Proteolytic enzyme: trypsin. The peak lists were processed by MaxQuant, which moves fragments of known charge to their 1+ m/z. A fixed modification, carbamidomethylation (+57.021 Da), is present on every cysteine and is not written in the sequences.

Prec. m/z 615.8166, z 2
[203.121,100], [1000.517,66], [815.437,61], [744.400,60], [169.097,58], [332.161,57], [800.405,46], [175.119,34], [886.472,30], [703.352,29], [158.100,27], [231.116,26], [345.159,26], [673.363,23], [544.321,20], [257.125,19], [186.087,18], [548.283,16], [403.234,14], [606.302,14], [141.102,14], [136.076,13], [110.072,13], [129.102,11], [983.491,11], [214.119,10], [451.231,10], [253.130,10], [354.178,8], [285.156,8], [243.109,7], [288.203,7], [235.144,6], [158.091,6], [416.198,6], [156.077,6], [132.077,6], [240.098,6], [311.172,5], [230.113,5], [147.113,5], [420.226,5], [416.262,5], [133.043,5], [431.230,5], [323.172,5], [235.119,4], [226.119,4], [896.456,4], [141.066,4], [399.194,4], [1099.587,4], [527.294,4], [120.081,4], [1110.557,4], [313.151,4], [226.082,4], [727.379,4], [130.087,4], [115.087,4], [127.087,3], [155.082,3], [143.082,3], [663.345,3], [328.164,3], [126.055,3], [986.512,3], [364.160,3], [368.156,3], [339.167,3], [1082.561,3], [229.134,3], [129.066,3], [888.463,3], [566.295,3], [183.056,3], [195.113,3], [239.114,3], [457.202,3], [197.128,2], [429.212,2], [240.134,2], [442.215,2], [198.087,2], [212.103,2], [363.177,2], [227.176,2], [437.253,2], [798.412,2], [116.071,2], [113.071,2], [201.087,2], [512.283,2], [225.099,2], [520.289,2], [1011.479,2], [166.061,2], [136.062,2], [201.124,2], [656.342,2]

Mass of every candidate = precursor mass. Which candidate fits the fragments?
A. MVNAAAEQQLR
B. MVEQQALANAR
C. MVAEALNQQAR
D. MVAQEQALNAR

MVNAAAEQQLR, listed as A.

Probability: 0.99
Peak labels: internal AA-CO (115.087), internal AA (143.082), y1-NH3 (158.091), y1 (175.119), internal NA (186.087), internal AE (201.087), a2 (203.121), internal VN (214.119), b2 (231.116), internal QQ (257.125), internal VNA (285.156), y2 (288.203), internal NAAA (328.164), b3 (345.159), b4 (416.198), y3 (416.262), internal AEQQ (457.202), y4-NH3 (527.294), y4 (544.321), y5-NH3 (656.342), y5 (673.363), y6-NH3 (727.379), y6 (744.400), y7-NH3 (798.412), y7 (815.437), y8 (886.472), y9-NH3 (983.491), y9 (1000.517), y10-NH3 (1082.561), y10 (1099.587)